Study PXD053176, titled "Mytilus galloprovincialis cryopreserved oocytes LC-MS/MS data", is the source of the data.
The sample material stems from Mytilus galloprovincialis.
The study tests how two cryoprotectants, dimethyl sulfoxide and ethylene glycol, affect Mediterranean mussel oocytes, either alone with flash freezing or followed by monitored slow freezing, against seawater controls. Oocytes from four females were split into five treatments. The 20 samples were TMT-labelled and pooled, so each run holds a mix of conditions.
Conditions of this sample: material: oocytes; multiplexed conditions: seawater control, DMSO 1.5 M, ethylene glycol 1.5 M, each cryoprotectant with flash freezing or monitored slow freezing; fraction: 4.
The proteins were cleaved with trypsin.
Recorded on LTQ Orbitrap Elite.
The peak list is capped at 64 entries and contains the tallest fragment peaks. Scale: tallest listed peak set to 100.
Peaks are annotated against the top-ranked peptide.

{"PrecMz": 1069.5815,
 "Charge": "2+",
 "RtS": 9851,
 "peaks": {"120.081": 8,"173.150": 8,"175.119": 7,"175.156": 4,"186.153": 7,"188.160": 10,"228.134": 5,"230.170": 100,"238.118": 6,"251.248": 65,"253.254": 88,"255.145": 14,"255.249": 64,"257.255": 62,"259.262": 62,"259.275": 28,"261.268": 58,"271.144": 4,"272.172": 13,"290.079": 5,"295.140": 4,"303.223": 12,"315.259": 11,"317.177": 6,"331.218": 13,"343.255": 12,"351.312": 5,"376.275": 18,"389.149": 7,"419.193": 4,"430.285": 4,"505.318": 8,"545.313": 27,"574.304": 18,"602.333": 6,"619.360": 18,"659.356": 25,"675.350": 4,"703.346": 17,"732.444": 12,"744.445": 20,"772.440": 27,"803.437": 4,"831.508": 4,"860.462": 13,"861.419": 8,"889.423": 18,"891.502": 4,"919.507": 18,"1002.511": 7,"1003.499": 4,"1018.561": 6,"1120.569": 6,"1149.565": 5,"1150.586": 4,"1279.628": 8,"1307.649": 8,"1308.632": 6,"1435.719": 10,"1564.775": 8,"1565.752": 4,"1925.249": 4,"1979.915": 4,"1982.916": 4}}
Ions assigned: 376.275: y1, 505.318: y2, 619.360: y3, 732.444: y4, 831.508: y5, 343.255: b1, 430.285: b2, 545.313: b3, 602.333: b4, 659.356: b5, 772.440: b6, 919.507: b7, 1307.649: b10, 675.350: y9-NH3^2, 315.259: a1, 744.445: a6, 228.134: internal GGI, 389.149: internal VC[Carbamidomethyl]E, 120.081: imm(F), 230.170: whole tag
Likeliest peptide: [TMT6plex]-LSDGGIFVC[Carbamidomethyl]EVINEK[TMT6plex], firm, 99%
Molecular formula: C89[13C]8H158N20[15N]2O29S
Monoisotopic mass: 2137.1495 Da
Mass error: -0.5 ppm
Explained intensity: 32%
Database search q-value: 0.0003
Protein's organism: Mytilus galloprovincialis
Order not shown by the fragments: V8-E10
Probable second peptide in the scan: [TMT6plex]-TAGDEWLFEGPGTYIPR (2+, m/z 1069.54): 175.119: y1, 272.172: y2, 574.304: b4, 703.346: b5, 803.437: y7, 860.462: y8, 889.423: b6, 1002.511: b7, 1564.775: y13